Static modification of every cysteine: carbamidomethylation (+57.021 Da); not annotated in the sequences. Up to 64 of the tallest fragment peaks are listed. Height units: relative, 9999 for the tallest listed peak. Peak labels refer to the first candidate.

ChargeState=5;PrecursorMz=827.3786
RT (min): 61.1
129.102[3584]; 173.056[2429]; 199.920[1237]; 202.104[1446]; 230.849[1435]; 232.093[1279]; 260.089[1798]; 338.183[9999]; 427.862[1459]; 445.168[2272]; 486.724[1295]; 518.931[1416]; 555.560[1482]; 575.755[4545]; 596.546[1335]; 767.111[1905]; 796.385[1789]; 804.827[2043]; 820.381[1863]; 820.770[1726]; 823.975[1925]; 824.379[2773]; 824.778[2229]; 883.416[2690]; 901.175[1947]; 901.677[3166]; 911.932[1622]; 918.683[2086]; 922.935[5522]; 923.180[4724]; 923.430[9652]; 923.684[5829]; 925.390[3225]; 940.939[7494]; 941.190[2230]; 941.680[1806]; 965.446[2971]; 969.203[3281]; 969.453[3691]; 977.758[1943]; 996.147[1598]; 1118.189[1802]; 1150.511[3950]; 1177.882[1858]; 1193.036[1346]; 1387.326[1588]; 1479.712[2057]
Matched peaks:
y2: 338.183
y9++: 575.755
y9: 1150.511
y7: 925.390
b2: 173.056
b5: 445.168
prec-NH3^5: 823.975
b3: 260.089
y13++: 796.385
a3: 232.093
Peptide call: DGSNASANSVKRTSSNEEMSMKTEIKAEPQDIEDDYR
Chance of being right: 60%
Close rivals: anything else [40%]
Precursor neutral mass: 4131.857 Da

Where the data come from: Biological source: Trichoplusia ni. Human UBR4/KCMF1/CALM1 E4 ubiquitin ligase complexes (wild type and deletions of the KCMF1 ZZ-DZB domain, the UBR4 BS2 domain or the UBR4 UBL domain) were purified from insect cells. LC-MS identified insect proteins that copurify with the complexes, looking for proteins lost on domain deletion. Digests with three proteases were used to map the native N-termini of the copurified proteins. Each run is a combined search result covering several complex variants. Recorded for this sample: strain: High Five cells; material: purified recombinant human UBR4/KCMF1/CALM1 complex with copurified insect proteins; extract: HisTrap affinity and size-exclusion purification. For digestion, Asp-N was used. Instrument: Orbitrap Exploris 480; fragmentation: HCD.